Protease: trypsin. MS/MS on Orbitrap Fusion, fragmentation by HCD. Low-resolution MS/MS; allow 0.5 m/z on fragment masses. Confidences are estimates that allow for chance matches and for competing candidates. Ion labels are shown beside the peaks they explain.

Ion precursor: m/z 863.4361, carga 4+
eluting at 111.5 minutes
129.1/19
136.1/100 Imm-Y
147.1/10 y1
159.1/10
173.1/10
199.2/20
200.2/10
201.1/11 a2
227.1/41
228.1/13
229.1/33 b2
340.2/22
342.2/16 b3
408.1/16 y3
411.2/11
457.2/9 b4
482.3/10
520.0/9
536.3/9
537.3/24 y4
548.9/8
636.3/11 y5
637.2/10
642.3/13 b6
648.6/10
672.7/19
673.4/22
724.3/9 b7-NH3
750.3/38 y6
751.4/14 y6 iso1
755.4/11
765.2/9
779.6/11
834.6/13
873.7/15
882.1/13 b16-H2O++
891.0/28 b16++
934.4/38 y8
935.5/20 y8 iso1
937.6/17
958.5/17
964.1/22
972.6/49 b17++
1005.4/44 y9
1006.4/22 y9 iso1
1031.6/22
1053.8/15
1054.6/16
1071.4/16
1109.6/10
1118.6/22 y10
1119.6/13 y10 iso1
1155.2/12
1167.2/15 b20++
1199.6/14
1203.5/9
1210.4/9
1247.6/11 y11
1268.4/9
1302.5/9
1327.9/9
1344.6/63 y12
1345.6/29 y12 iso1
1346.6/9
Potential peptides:
1. NNLDNAVEQLRQITGNYYPELAALNVENFK (very high, 99%)
Modified residues: none
Calculated mass: 3449.7215 Da
Explained intensity: 56%
Cleavages seen: 16 of 29
Measured neutral mass: 3449.715 Da